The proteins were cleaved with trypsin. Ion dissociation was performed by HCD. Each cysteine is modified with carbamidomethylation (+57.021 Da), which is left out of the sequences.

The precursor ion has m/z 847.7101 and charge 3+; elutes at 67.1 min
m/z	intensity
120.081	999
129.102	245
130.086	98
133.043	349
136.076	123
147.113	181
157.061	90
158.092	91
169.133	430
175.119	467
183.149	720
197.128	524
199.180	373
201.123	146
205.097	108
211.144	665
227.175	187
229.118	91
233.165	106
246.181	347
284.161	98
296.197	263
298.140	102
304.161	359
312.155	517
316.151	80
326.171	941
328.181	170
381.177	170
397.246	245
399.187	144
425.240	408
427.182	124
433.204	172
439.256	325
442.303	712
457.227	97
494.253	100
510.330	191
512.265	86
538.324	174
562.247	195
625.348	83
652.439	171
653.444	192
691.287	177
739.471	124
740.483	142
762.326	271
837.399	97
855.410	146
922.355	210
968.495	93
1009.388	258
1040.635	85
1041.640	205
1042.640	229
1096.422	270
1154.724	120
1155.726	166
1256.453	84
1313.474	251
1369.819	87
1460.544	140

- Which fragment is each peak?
  y1 175.119; y2 304.161; y3 433.204; y4 562.247; y5 691.287; y6 762.326; y7 922.355; y8 1009.388; y9 1096.422; y10 1256.453; y11 1313.474; y12 1460.544; b2 227.175; b4 457.227; b8 855.410; b9 968.495; y1-NH3 158.092; b8-H2O 837.399; a2 199.180; internal-DSI-H2O 298.140; internal-DPV 312.155; internal-DSI 316.151; internal-PVDS 399.187; internal-DDPV 427.182; Imm-F 120.081; Imm-C(cam) 133.043

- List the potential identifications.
  LLDDPVDSIIFGCSSCAEEEER
Confidence in the match: almost certain, 99%
Close rivals: none